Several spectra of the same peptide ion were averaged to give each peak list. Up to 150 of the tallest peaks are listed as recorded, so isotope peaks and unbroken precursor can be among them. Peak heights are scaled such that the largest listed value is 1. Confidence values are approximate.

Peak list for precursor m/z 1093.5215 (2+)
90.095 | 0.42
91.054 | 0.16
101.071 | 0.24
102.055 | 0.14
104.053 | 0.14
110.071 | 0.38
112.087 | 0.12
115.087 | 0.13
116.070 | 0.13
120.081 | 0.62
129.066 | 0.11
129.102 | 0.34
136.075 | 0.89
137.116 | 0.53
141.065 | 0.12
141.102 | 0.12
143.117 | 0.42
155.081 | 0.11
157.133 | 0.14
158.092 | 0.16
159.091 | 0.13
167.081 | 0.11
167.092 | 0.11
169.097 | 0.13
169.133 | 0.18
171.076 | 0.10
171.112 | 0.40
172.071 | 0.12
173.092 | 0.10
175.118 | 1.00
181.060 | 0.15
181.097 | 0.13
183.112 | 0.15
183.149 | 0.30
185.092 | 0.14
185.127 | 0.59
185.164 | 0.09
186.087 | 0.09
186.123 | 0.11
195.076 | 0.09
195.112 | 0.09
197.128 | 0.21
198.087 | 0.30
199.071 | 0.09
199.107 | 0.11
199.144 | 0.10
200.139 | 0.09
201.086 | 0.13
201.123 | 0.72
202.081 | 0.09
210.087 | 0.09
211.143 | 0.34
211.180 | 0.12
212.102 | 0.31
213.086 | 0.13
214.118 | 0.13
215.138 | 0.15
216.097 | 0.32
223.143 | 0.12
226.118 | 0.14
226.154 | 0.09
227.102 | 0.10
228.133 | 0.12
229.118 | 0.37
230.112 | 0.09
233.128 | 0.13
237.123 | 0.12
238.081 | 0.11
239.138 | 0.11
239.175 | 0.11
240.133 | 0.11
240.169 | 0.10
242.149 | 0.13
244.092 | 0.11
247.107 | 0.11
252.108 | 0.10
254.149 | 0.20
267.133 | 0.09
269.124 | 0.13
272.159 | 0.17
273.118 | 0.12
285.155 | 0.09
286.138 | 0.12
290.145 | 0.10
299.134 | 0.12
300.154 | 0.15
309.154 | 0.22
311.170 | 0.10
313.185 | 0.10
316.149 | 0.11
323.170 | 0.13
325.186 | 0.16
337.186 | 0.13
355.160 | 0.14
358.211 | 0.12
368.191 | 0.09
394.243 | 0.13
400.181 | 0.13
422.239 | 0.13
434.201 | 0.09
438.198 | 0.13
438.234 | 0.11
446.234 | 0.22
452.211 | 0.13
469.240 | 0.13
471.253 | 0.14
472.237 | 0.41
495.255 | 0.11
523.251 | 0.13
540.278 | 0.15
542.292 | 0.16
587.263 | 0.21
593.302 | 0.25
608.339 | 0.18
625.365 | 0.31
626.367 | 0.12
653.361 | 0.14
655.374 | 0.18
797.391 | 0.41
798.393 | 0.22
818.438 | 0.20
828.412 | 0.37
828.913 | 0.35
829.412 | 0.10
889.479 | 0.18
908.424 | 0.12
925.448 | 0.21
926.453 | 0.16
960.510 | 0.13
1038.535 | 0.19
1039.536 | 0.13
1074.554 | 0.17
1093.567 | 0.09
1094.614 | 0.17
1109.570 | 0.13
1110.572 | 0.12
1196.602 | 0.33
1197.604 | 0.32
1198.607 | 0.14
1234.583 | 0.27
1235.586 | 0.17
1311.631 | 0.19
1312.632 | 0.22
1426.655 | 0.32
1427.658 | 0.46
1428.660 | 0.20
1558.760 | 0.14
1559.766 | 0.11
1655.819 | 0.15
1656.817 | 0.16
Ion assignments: 185.127 y1, 471.253 y4, 542.292 y5, 655.374 y6, 818.438 y7, 889.479 y8, 960.510 y9, 1074.554 y10, 1234.583 y11, 1558.760 y14, 1655.819 y15, 828.412 y15 2+, 229.118 b2, 286.138 b3, 400.181 b4, 239.138 y2-NH3, 201.123 a2, 254.149 int LAS-H2O, 272.159 int LAS, 285.155 int LGN, 309.154 int PPN, 325.186 int PNI, 422.239 int PPNI, 101.071 imm. Q, 104.053 imm. M, 136.075 imm. Y, 828.913 y15 2+ isotope, 829.412 y15 2+ 2nd isotope, 1235.586 y11 isotope, 1559.766 y14 isotope, 1656.817 y15 isotope
Assignment: DLGNMPPNIC(cam)NAAYLASQAR(+10) - secure
Formula: C85[13C]6H146N24[15N]4O30S2 | From protein: Cytosol aminopeptidase (pepA, P68767) | Position in protein: 189-208 | Residues whose order the peaks leave open: D1-L2, P7-I9, S17-A19

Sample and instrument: Species sampled: Escherichia coli. The technique used to fragment the peptides was HCD.